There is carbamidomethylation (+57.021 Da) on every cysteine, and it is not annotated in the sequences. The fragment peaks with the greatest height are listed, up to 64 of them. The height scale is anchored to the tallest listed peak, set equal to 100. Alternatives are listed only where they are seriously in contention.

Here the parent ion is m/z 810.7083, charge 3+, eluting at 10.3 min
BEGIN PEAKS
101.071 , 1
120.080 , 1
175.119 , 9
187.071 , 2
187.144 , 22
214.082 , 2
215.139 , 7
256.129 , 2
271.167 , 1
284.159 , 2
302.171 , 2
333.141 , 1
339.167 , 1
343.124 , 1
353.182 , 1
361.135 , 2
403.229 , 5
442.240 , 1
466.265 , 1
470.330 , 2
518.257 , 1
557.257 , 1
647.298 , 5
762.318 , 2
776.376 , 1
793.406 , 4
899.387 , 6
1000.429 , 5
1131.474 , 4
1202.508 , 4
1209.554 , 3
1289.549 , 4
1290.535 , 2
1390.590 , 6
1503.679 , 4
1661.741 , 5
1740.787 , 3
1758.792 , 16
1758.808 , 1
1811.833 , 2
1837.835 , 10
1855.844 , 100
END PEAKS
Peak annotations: 175.119 [y1], 403.229 [y3], 518.257 [y4], 647.298 [y5], 762.318 [y6], 899.387 [y7], 1000.429 [y8], 1131.474 [y9], 1202.508 [y10], 1289.549 [y11], 1390.590 [y12], 1503.679 [y13], 1661.741 [y15], 1758.792 [y16], 1855.844 [y17], 215.139 [b2], 302.171 [b3], 1740.787 [y16-H2O], 1837.835 [y17-H2O], 284.159 [b3-H2O], 557.257 [b6-H2O], 187.144 [a2], 187.071 [int GE], 256.129 [int PGT], 353.182 [int PPGT], 361.135 [int SSGE], 466.265 [int PPGTL]
Suggested sequence: TLSSGEPPGTLTSAMTHDEDLDR
Probability: 99%
Mods: none; Formula: C99H160N28O41S; Matched intensity: 90%; Bond coverage: 17 of 22; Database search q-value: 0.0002; Neutral mass: 2429.103 Da; Residues whose order the peaks leave open: T1-L2, S4-E6, G9-T10, L21-D22

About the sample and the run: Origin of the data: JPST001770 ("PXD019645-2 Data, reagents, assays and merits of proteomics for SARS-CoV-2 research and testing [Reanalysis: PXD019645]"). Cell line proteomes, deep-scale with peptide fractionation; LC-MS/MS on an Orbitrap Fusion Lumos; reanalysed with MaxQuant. Digested with trypsin. Acquisition was done on Orbitrap Fusion Lumos.